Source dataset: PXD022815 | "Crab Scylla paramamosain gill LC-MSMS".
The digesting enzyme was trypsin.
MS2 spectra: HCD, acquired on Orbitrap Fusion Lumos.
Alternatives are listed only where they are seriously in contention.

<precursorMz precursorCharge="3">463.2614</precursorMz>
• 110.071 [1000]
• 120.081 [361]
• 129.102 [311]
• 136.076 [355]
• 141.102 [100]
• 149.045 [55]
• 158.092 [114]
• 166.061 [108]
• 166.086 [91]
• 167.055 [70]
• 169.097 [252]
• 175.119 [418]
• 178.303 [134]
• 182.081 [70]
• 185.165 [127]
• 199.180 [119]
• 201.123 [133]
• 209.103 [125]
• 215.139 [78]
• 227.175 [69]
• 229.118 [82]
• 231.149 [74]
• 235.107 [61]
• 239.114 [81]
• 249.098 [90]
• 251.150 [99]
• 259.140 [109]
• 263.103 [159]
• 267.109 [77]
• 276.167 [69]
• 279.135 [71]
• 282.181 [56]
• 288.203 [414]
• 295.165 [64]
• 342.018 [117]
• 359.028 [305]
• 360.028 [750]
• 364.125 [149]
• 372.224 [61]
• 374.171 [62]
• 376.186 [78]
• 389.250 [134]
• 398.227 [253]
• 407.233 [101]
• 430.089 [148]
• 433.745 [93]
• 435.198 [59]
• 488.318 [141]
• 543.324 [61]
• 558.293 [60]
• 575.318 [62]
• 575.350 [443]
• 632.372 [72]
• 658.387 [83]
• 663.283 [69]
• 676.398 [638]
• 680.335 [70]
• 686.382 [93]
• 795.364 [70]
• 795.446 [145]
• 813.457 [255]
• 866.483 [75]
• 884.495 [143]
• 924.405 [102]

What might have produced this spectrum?
KFDLAHTSVLTR [99%]

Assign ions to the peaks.
110.071 (H immonium) | 120.081 (F immonium) | 158.092 (y1-NH3) | 175.119 (y1) | 201.123 (int DL-CO) | 209.103 (int AH) | 215.139 (int LT) | 229.118 (int DL) | 235.107 (int FD-CO) | 239.114 (int HT) | 263.103 (int FD) | 372.224 (y3-NH3) | 374.171 (b3-NH3) | 376.186 (int FDL) | 389.250 (y3) | 398.227 (y7-H2O^2) | 407.233 (y7^2) | 433.745 (y8-H2O^2) | 488.318 (y4) | 558.293 (b5-NH3) | 575.318 (b5) | 575.350 (y5) | 658.387 (y6-H2O) | 676.398 (y6) | 795.446 (y7-H2O) | 813.457 (y7) | 866.483 (y8-H2O) | 884.495 (y8)